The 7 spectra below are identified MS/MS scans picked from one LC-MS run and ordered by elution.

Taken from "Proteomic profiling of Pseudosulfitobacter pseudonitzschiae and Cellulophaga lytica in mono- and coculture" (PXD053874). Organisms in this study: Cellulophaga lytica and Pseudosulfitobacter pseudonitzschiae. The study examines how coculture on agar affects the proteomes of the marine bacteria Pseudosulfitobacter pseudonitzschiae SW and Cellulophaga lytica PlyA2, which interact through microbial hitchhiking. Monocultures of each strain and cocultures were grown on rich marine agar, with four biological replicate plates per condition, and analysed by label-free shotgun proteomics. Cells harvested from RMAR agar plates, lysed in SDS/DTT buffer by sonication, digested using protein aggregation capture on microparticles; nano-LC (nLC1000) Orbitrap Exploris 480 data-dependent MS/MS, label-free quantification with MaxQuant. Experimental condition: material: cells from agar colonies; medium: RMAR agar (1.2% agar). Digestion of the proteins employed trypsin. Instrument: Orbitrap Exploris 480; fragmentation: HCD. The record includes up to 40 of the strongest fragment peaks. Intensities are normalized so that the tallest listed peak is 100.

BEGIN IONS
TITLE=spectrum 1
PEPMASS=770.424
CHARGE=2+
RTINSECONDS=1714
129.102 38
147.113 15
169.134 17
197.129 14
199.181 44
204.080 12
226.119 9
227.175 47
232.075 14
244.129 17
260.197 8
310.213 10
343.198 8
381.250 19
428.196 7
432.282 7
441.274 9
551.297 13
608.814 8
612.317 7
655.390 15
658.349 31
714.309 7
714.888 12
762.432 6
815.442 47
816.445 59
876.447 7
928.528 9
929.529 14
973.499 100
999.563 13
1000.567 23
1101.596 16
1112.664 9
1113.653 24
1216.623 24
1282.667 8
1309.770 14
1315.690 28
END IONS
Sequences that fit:
1. GC[+71.0371]PVLAIPGHITYK (confidence 90%)
Annotation:
147.113  y1 +K
815.442  y7
928.528  y8 +I
999.563  y9 +A
232.075  b2 +GC[+71.0371]
428.196  b4 +PV
612.317  b6 +LA
129.102  y1-H2O
204.080  a2

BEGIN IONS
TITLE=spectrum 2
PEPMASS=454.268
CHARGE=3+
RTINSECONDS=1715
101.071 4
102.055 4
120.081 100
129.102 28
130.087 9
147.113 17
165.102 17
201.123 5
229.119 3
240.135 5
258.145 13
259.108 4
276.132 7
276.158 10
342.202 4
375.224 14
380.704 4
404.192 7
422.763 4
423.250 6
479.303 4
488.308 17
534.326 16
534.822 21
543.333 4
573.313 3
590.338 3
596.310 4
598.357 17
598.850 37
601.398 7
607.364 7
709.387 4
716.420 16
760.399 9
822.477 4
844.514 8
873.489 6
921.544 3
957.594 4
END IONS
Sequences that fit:
1. FQQLKDILVEK (confidence 99%)
Annotation:
147.113  y1 +K
276.158  y2 +E
375.224  y3 +V
488.308  y4 +L
601.398  y5 +I
716.420  y6 +D
844.514  y7 +K
422.763  y7^2
957.594  y8 +L
479.303  y8^2
543.333  y9^2 +Q
607.364  y10^2 +Q
276.132  b2 +FQ
404.192  b3 +Q
760.399  b6 +LKD
380.704  b6^2
873.489  b7 +I
129.102  y1-H2O
130.087  y1-NH3
258.145  y2-H2O
534.822  y9-NH3^2
598.357  y10-H2O^2
598.850  y10-NH3^2
259.108  b2-NH3
201.123  internal DI-CO
229.119  internal DI
342.202  internal DIL
101.071  imm. Q
102.055  imm. E
120.081  imm. F

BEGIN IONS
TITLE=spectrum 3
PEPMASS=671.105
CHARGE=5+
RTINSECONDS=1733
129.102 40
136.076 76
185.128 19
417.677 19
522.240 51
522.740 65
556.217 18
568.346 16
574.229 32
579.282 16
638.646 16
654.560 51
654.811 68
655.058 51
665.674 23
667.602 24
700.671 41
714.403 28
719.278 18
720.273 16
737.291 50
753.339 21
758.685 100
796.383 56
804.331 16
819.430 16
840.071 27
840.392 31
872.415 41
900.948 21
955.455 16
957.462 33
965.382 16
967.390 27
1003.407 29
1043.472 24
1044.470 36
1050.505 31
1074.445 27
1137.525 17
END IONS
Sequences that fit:
1. QQGMEYPMIC[+71.0371]WNYGRPNEKGEYSDRTK (confidence 90%)
Annotation:
955.455  y8
957.462  y16^2
638.646  y16^3
1050.505  y17^2 +W
700.671  y17^3
1137.525  y18^2 +C[+71.0371]
758.685  y18^3
796.383  y19^3 +I
840.071  y20^3 +M
872.415  y21^3 +P
574.229  b5
737.291  b6 +Y
965.382  b8 +PM
129.102  y1-H2O
654.811  y11-H2O^2
556.217  b5-H2O
719.278  b6-H2O
720.273  b6-NH3
136.076  imm. Y

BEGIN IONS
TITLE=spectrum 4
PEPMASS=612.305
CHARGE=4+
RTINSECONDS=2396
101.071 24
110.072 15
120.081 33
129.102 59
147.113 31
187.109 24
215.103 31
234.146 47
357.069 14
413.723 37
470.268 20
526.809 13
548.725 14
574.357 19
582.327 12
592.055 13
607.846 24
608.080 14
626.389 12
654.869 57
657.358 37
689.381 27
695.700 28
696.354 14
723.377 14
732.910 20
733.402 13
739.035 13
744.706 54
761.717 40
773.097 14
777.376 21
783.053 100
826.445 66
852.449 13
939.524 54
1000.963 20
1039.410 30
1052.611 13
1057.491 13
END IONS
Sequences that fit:
1. VDM[Oxidation]DSRDFGVGAQILHDLNISK (confidence 99%)
Annotation:
147.113  y1 +K
234.146  y2 +S
574.357  y5 +LNI
689.381  y6 +D
826.445  y7 +H
413.723  y7^2
939.524  y8 +L
470.268  y8^2
1052.611  y9 +I
526.809  y9^2
654.869  y12^2 +GAQ
732.910  y14^2 +GV
657.358  y18^3
695.700  y19^3 +D
744.706  y20^3 +M[Oxidation]
783.053  y21^3 +D
215.103  b2 +VD
1039.410  b9
129.102  y1-H2O
582.327  y10-NH3^2
187.109  a2
101.071  imm. Q
110.072  imm. H
120.081  imm. F

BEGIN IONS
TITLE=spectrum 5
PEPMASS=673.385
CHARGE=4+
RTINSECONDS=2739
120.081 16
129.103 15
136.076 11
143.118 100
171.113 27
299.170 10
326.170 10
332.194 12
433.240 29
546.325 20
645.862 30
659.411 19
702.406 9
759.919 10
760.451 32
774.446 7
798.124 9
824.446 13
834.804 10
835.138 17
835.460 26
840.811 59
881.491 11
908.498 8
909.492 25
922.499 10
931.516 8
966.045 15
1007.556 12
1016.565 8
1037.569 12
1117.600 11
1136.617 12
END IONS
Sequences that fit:
1. GIGAAVADKKLIDHAIDELTLITGQK (confidence 90%)
Annotation:
332.194  y3 +GQK
433.240  y4 +T
546.325  y5 +I
659.411  y6 +L
760.451  y7 +T
1117.600  y10 +DEL
774.446  y21^3
798.124  y22^3 +A
840.811  y24^3 +GA
171.113  b2 +GI
299.170  b4 +GA
909.492  b18^2
966.045  b19^2 +L
1016.565  b20^2 +T
129.103  y1-H2O
881.491  y16-H2O^2
1007.556  b20-H2O^2
143.118  a2

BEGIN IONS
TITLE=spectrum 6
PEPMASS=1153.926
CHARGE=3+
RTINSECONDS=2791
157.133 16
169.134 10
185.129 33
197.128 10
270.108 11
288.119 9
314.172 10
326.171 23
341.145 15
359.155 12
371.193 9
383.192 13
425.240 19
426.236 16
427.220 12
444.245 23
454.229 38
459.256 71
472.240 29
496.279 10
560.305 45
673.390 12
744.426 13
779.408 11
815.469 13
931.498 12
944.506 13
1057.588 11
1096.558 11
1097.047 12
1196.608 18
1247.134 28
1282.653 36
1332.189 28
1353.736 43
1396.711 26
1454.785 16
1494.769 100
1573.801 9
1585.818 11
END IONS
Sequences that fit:
1. LAEGTPVEVATSIDTDFKMTPAQLEAAITPNTK (confidence 99%)
Annotation:
459.256  y4
560.305  y5 +T
673.390  y6 +I
744.426  y7 +A
815.469  y8 +A
944.506  y9 +E
1057.588  y10 +L
1353.736  y13 +PAQ
1454.785  y14 +T
1585.818  y15 +M
1096.558  y20^2
1196.608  y22^2 +SI
1247.134  y23^2 +T
1282.653  y24^2 +A
1332.189  y25^2 +V
1396.711  y26^2 +E
1494.769  y28^2 +PV
1573.801  y30^2 +GT
185.129  b2 +LA
314.172  b3 +E
371.193  b4 +G
472.240  b5 +T
454.229  b5-H2O
157.133  a2
444.245  a5
169.134  internal PV-CO
197.128  internal PV
270.108  internal EGT-H2O
288.119  internal EGT
326.171  internal PVE
359.155  internal AEGT
425.240  internal PVEV
426.236  internal ITPN
427.220  internal TPVE
496.279  internal PVEVA

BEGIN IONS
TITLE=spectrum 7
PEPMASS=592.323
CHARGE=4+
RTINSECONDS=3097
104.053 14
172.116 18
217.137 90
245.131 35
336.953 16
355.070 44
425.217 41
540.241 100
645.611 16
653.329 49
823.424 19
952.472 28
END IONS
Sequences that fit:
1. MIIDSSDKLKGLIEGLLDYSR (confidence 90%)
Annotation:
425.217  y3 +YSR
540.241  y4 +D
653.329  y5 +L
823.424  y7 +GL
952.472  y8 +E
245.131  b2 +MI
217.137  a2
104.053  imm. M